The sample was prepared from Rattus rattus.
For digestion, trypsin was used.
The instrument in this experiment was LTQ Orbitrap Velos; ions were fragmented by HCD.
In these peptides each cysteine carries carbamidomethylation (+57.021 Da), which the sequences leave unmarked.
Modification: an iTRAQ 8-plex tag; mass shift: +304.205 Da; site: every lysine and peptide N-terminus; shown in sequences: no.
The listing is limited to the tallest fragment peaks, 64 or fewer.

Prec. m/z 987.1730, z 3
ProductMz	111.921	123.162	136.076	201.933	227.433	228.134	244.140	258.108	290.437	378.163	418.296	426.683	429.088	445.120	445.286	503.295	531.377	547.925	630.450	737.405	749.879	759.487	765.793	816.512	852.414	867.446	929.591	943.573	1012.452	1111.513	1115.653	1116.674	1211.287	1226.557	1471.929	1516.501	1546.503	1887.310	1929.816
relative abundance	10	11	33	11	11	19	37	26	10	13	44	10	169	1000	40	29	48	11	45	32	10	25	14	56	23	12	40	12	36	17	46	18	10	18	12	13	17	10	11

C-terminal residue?
R, arginine.

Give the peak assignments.
503.295 -> y5; 737.405 -> y7; 852.414 -> y8; 1012.452 -> y9; 1111.513 -> y10; 1226.557 -> y11; 418.296 -> b1; 531.377 -> b2; 630.450 -> b3; 759.487 -> b4; 816.512 -> b5; 929.591 -> b6; 1115.653 -> b8; 244.140 -> y2-H2O; 228.134 -> int(GIG); 378.163 -> int(YVD); 136.076 -> imm Y; 1116.674 -> b8 isotope

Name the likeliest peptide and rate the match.
ILVEGIGEVQEYVDVCDYAAGLSR
P(correct): 99%